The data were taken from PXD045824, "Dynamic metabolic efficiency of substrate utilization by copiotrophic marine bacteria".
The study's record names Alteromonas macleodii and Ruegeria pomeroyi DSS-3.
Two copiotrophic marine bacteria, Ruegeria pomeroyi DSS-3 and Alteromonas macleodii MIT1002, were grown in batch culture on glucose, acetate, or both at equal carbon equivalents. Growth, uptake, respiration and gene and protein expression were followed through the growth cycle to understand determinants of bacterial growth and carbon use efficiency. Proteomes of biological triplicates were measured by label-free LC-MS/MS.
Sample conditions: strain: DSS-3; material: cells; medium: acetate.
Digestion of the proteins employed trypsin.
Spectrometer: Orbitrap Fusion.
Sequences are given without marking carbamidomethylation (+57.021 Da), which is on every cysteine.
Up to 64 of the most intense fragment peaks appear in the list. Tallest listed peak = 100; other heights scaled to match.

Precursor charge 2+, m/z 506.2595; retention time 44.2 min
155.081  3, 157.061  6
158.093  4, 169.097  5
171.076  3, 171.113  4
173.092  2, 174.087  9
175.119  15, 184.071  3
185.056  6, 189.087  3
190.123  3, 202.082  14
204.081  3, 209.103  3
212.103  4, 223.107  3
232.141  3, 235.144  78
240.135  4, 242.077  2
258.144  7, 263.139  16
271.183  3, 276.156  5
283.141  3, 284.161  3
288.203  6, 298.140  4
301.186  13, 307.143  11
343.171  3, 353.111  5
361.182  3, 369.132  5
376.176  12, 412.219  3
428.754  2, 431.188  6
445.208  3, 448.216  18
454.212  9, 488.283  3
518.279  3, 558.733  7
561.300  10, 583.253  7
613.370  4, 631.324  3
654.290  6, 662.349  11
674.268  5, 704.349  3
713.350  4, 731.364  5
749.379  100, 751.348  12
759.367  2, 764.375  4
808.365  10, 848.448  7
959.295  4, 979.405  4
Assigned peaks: {"y1-NH3": 158.093, "internal ST-H2O": 171.076, "y1": 175.119, "internal ST": 189.087, "a2": 235.144, "internal ISG-H2O": 240.135, "internal ISG": 258.144, "b2": 263.139, "y3-H2O": 343.171, "y3": 361.182, "y4-NH3": 431.188, "y4": 448.216, "y5": 561.300, "y6": 662.349, "y7-H2O": 731.364, "y7": 749.379, "y8": 848.448}
Candidate sequences:
1) YVSTISGER	99%
PTMs: none
Molecular formula: C43H70N12O16
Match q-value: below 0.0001
Protein: von Willebrand factor type A domain protein (SPO2221, Q5LRA8)
Residues: 547-555
Organism: Ruegeria pomeroyi
Observed mass: 1010.504 Da
Order not shown by the fragments: G7-E8
Probably mixed in: NSGPAEFCK, 2+, precursor 505.23. Ions: b2 202.082, y2 307.143, y3 454.212, y4 583.253, y5 654.290, y6 751.348, y7 808.365